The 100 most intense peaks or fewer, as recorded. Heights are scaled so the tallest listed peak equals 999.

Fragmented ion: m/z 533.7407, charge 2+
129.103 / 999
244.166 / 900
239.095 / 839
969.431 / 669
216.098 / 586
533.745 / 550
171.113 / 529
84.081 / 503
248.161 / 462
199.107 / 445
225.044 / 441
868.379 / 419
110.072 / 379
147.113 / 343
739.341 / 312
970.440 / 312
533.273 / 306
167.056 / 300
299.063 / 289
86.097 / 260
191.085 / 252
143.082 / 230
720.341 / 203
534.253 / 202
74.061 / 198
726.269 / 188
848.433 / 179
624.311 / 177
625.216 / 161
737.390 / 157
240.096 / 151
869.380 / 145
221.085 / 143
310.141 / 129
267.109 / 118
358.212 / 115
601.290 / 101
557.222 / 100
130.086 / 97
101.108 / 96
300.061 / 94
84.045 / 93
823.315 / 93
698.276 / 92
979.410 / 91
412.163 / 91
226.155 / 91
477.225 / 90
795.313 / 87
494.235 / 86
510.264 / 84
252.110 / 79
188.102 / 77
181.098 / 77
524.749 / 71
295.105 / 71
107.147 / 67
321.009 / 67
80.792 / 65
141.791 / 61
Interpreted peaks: 74.061 -> immonium T | 84.045 -> immonium E-18 | 84.081 -> immonium K-17 | 101.108 -> immonium K | 110.072 -> immonium H | 129.103 -> y1-18 | 130.086 -> y1-17 | 147.113 -> y1 | 171.113 -> a2 | 181.098 -> b2-18 | 199.107 -> b2 | 226.155 -> y2-18 | 244.166 -> y2 | 310.141 -> b3-18 | 412.163 -> b7^2+ | 510.264 -> y4 | 533.745 -> precursor^2+ | 557.222 -> b5 | 739.341 -> y6 | 823.315 -> b7 | 868.379 -> y7 | 869.380 -> y7 M+1 | 969.431 -> y8 | 970.440 -> y8 M+1
Sequence: PTENDEHPK
Confidence: 90%
Modified residues: none
Chemical formula: C44H67N13O18
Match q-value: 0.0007
Precursor neutral mass: 1065.467 Da
Cleavage: one end was not made by the enzyme

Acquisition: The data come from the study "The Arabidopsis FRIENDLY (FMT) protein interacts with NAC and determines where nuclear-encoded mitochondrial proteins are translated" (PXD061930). Sample origin: Arabidopsis thaliana. Recorded for this sample: material: seedlings; time: 8 days growth, 6 h biotin labelling; medium: liquid medium; extract: streptavidin-purified biotinylated proteins, on-bead trypsin digest. Digest: trypsin. Acquisition instrument: Q Exactive Plus.